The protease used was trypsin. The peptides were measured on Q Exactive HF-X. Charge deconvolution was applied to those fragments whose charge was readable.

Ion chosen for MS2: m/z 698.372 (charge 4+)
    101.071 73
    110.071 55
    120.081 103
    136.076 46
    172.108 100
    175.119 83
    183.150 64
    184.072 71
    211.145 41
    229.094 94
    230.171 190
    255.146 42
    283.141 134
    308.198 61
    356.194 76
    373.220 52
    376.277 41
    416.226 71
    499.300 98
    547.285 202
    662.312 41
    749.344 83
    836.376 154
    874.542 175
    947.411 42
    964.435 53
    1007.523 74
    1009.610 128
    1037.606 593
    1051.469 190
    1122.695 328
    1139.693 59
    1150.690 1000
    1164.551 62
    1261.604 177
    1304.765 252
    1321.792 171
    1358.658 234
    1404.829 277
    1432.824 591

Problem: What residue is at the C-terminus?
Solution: Arginine, symbol R.

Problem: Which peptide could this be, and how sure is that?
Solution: {"[+229.1629]-TGK[+229.1629]EYIPGQPPLSQSSDSSPTR": "confident"}

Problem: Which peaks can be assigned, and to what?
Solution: y1 175.119 | y3 373.220 | y5 547.285 | y6 662.312 | y7 749.344 | y8 836.376 | y9 964.435 | y10 1051.469 | y11 1164.551 | y12 1261.604 | y13 1358.658 | b4 874.542 | b5 1037.606 | b6 1150.690 | b8 1304.765 | b9 1432.824 | y3-NH3 356.194 | y9-NH3 947.411 | a5 1009.610 | a6 1122.695 | a9 1404.829 | int IP-CO 183.150 | int IP 211.145 | int PGQ 283.141 | int PPL 308.198 | imm. Q 101.071 | imm. Y 136.076 | tag ion 230.171

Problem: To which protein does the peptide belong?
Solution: Bifunctional glutamate/proline--tRNA ligase (EPRS1, P07814), residues 868 to 889.

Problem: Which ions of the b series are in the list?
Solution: b4, b5, b6, b8 and b9.